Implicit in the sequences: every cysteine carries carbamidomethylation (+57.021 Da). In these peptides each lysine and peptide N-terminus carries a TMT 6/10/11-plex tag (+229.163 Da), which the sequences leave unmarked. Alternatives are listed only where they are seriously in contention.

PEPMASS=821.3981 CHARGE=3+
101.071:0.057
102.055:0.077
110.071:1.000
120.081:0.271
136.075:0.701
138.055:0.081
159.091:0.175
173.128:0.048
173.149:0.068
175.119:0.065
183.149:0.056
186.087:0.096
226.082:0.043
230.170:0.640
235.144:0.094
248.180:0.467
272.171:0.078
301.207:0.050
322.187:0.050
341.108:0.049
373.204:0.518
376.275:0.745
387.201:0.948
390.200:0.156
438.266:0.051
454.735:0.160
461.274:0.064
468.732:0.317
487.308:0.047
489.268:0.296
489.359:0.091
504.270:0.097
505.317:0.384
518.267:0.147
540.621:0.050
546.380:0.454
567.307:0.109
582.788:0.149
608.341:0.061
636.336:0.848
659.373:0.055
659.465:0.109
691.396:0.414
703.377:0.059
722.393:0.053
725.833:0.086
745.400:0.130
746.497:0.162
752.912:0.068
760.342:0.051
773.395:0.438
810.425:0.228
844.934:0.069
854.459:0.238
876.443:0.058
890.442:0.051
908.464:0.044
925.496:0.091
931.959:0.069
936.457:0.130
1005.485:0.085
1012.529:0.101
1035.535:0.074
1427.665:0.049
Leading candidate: CVFHYVENGDSAYWEK
P(correct): 99%
Modifications: only the fixed ones
Calculated mass: 2461.1778 Da
Error: -2.2 ppm
Bond coverage: 13 of 15
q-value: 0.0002
Order taken from the database: N8-D10
Assignments: 110.071 = imm. H, 387.201 = b4^2, 636.336 = b3, 376.275 = y1, 136.075 = imm. Y, 230.170 = tag ion, 773.395 = b4, 691.396 = y3, 505.317 = y2, 468.732 = b5^2, 489.268 = b2, 120.081 = imm. F, 854.459 = y4, 159.091 = imm. W, 454.735 = y5-17^2, 390.200 = b1, 582.788 = b7^2, 518.267 = b6^2, 936.457 = b5, 745.400 = a4, 1012.529 = y6, 925.496 = y5, 725.833 = b10^2, 102.055 = imm. E, 1035.535 = b6, 461.274 = a2, 608.341 = a3, 760.342 = b11-18^2, 1427.665 = y10, 487.308 = y2-18, 908.464 = y5-17

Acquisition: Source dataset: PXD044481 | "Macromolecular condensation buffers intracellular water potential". The specimen is from Mus musculus. Sample details: material: primary lung fibroblasts; tmt channels: control, hypoosmotic, hyperosmotic, low temperature, high temperature (duplicates) mixed in one run. Digest: trypsin. Recorded with HCD fragmentation (instrument: Q Exactive).